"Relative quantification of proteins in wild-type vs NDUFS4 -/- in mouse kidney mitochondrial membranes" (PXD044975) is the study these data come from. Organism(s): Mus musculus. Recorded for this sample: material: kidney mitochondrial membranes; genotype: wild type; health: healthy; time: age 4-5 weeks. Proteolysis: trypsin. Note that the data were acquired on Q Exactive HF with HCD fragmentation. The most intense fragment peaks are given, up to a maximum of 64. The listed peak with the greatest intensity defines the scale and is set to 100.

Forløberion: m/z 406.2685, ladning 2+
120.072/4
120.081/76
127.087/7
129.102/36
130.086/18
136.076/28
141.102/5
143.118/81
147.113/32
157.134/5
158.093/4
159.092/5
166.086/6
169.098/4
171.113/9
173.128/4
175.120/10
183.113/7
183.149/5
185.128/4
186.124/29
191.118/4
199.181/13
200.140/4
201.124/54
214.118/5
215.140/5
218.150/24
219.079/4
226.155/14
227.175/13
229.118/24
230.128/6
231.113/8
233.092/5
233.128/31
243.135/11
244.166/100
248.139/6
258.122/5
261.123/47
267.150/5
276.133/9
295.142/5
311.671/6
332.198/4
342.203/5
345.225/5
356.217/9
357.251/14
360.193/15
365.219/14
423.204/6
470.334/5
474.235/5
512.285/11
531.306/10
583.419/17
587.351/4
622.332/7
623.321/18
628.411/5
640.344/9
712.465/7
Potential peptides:
#1 VELLLPK: 98%
PTMs: none
Formula: C39H70N8O10
Theoretical neutral mass: 810.5215 Da
Error: +1.2 ppm
Explained intensity: 35%
Bond coverage: 6 of 6
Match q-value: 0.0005
Peak labels:
120.072/4 = ?
120.081/76 = ?
127.087/7 = ?
129.102/36 = y1-H2O+
130.086/18 = y1-NH3+
136.076/28 = ?
141.102/5 = ?
143.118/81 = ?
147.113/32 = y1+
157.134/5 = ?
158.093/4 = ?
159.092/5 = ?
166.086/6 = ?
169.098/4 = ?
171.113/9 = ?
173.128/4 = ?
175.120/10 = ?
183.113/7 = ?
183.149/5 = ?
185.128/4 = ?
186.124/29 = ?
191.118/4 = ?
199.181/13 = ?
200.140/4 = ?
201.124/54 = a2+
214.118/5 = ?
215.140/5 = ?
218.150/24 = ?
219.079/4 = ?
226.155/14 = y2-H2O+
227.175/13 = ?
229.118/24 = b2+
230.128/6 = ?
231.113/8 = ?
233.092/5 = ?
233.128/31 = ?
243.135/11 = ?
244.166/100 = y2+
248.139/6 = ?
258.122/5 = ?
261.123/47 = ?
267.150/5 = ?
276.133/9 = ?
295.142/5 = ?
311.671/6 = ?
332.198/4 = ?
342.203/5 = b3+
345.225/5 = ?
356.217/9 = internal ELL
357.251/14 = y3+
360.193/15 = ?
365.219/14 = ?
423.204/6 = ?
470.334/5 = y4+
474.235/5 = ?
512.285/11 = ?
531.306/10 = ?
583.419/17 = y5+
587.351/4 = ?
622.332/7 = ?
623.321/18 = ?
628.411/5 = ?
640.344/9 = ?
712.465/7 = y6+